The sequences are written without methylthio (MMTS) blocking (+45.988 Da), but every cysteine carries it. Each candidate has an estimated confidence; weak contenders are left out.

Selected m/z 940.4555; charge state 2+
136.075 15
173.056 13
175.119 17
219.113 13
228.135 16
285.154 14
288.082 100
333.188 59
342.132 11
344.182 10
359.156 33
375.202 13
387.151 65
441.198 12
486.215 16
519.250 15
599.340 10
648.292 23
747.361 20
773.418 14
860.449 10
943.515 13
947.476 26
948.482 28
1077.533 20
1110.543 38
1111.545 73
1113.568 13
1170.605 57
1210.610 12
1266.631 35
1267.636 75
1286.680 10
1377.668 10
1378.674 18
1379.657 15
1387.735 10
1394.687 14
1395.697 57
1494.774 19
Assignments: 136.075 imm Y; 173.056 b2+; 175.119 y1+; 228.135 internal VQ; 285.154 internal VQG; 288.082 b3+; 333.188 y3+; 359.156 a4+; 387.151 b4+; 486.215 b5+; 519.250 y5+; 648.292 y6+; 747.361 y7+; 860.449 y8+; 947.476 y9+; 948.482 y9+ 13C; 1110.543 y10+; 1266.631 y12+; 1377.668 y13-NH3+; 1394.687 y13+
Top hit: DGDVVQGVYSLVEADGTR
Match confidence: 0.99
Molecular formula: C79H126N22O31
Calculated mass: 1878.8959 Da
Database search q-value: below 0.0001
Protein: Larval cuticle protein A2B-like (LOC103516677, A0A1S3DFD7)
Position in protein: 58-75
Protein's organism: Diaphorina citri
Residues the ladder does not order: D1-G2, G7-V8, A14-D15, G16-T17

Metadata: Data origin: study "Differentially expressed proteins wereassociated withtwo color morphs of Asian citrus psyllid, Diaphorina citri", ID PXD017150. The sample analysed here came from Diaphorina citri. The protein sample was treated with trypsin for digestion. The mass spectrometer was Q Exactive.